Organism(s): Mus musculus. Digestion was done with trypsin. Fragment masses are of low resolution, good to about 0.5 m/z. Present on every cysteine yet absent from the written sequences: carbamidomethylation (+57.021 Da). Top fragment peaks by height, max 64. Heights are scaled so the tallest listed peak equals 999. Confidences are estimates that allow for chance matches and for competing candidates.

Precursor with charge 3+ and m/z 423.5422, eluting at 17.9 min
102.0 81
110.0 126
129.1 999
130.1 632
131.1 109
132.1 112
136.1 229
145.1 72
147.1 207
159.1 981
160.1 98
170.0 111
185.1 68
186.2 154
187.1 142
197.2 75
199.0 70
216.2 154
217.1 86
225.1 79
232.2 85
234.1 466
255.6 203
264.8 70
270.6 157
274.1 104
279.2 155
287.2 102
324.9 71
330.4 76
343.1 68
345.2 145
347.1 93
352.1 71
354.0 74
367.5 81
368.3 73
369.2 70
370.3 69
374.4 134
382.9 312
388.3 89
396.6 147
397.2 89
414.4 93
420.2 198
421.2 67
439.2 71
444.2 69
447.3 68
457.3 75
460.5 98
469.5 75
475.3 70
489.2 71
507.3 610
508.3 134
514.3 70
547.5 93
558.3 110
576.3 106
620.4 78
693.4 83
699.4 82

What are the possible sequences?
TGKTSTWSGESK (very strong, 99%)

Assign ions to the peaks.
129.1 is y1-18, 147.1 is y1, 216.2 is y2-18, 234.1 is y2, 287.2 is b3, 345.2 is y3-18, 347.1 is y6^2, 388.3 is b4, 420.2 is y4, 421.2 is y4 iso1, 457.3 is b5-18, 475.3 is b5, 489.2 is y5-18, 507.3 is y5, 508.3 is y5 iso1, 576.3 is b6, 693.4 is y6

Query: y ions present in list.
y1, y2, y4, y5 and y6.

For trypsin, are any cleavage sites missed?
1, on the C-terminal side of K3.

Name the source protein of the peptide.
Nucleolin (Ncl, P09405), residues 476 to 487.